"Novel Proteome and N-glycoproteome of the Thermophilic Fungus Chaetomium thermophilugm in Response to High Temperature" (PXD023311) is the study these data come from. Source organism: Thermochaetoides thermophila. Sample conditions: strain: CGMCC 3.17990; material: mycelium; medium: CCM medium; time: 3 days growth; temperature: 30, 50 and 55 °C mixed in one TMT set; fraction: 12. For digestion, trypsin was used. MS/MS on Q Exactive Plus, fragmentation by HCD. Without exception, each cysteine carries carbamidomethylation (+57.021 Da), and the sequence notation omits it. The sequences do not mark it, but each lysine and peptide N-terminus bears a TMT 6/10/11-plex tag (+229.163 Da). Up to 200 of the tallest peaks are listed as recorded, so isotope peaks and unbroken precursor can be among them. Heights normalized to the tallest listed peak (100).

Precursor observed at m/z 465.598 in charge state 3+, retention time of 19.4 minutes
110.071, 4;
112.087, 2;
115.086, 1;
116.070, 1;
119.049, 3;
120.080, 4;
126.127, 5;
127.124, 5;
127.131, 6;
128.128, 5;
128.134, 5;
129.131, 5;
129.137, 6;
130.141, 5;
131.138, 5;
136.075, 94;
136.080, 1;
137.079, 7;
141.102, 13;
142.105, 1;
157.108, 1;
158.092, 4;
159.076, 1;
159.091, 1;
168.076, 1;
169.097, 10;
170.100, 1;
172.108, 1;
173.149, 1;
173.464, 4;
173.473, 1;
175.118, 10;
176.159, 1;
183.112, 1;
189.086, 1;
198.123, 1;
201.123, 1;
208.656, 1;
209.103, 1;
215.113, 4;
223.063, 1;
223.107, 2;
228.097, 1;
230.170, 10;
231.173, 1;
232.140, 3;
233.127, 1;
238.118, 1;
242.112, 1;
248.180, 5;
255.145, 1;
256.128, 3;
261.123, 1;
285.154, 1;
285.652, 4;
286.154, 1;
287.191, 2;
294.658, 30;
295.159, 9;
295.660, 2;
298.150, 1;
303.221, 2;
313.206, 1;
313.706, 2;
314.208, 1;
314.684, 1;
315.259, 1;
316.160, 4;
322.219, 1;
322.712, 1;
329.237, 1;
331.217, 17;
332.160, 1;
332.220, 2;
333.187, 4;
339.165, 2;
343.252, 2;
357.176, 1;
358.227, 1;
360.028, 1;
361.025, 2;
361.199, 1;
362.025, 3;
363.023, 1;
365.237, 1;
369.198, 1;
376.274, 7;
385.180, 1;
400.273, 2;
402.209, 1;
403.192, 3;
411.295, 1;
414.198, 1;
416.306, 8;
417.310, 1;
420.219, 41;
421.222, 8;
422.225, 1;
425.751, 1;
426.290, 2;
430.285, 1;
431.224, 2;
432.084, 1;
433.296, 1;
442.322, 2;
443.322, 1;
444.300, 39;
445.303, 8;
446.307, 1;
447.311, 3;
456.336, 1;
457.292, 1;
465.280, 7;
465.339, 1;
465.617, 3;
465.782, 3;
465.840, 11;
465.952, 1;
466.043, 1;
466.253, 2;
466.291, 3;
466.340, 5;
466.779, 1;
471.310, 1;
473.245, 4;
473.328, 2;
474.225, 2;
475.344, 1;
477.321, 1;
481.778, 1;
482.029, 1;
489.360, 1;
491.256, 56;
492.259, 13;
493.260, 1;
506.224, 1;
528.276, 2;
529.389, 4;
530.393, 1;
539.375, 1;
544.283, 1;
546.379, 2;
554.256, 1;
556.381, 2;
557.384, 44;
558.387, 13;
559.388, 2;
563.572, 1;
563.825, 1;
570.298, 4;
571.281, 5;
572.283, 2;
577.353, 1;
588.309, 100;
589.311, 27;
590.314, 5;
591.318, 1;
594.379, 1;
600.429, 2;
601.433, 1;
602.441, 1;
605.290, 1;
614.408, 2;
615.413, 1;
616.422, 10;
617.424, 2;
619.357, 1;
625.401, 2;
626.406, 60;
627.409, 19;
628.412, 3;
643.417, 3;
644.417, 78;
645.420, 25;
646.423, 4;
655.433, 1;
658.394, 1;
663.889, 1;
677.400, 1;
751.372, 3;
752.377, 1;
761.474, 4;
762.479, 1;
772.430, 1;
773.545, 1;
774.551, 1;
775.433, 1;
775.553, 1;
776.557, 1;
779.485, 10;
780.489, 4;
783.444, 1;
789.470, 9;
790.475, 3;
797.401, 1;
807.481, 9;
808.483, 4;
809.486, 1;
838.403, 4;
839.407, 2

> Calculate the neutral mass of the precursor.
Applying (m/z − 1.00728) × 3 yields 1393.772 Da.

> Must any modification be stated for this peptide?
Modifications to report: none.

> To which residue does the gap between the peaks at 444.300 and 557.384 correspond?
A difference of 113.084 is observed; it matches leucine or isoleucine (L/I), residue mass 113.084.

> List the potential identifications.
1) TILSYPASTGR: 99%

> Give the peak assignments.
  112.087 imm. R-NH3
  126.127 reporter
  127.124 reporter
  127.131 reporter
  128.128 reporter
  128.134 reporter
  129.131 reporter
  129.137 reporter
  130.141 reporter
  131.138 reporter
  136.075 imm. Y
  137.079 imm. Y M+1
  141.102 int(PA-CO)
  142.105 int(PA-CO) M+1
  157.108 y1-H2O
  158.092 y1-NH3
  159.076 int(AS)
  169.097 int(PA)
  170.100 int(PA) M+1
  175.118 y1
  183.112 int(LS-H2O)
  189.086 int(ST)
  201.123 int(LS)
  215.113 y2-NH3
  230.170 cleaved tag
  231.173 cleaved tag M+1
  232.140 y2
  233.127 int(YP-CO)
  238.118 int(PAS-H2O)
  256.128 int(PAS)
  261.123 int(YP)
  285.652 y6-H2O(2+)
  286.154 y6-H2O(2+) M+1
  294.658 y6(2+)
  295.159 y6(2+) M+1
  295.660 y6(2+) M+2
  303.221 a1
  314.208 int(ILS)
  316.160 y3-NH3
  331.217 b1
  332.160 int(YPA)
  332.220 b1 M+1
  333.187 y3
  357.176 int(PAST)
  402.209 y4-H2O
  403.192 y4-NH3
  414.198 int(PASTG)
  416.306 a2
  417.310 a2 M+1
  420.219 y4
  421.222 y4 M+1
  422.225 y4 M+2
  426.290 b2-H2O
  444.300 b2
  445.303 b2 M+1
  446.307 b2 M+2
  473.245 y5-H2O
  474.225 y5-NH3
  491.256 y5
  492.259 y5 M+1
  493.260 y5 M+2
  529.389 a3
  530.393 a3 M+1
  539.375 b3-H2O
  557.384 b3
  558.387 b3 M+1
  559.388 b3 M+2
  570.298 y6-H2O
  571.281 y6-NH3
  572.283 y6-NH3 M+1
  588.309 y6
  589.311 y6 M+1
  590.314 y6 M+2
  591.318 y6 M+3
  616.422 a4
  617.424 a4 M+1
  626.406 b4-H2O
  627.409 b4-H2O M+1
  628.412 b4-H2O M+2
  644.417 b4
  645.420 b4 M+1
  646.423 b4 M+2
  751.372 y7
  752.377 y7 M+1
  779.485 a5
  780.489 a5 M+1
  789.470 b5-H2O
  790.475 b5-H2O M+1
  807.481 b5
  808.483 b5 M+1
  809.486 b5 M+2
  838.403 y8
  839.407 y8 M+1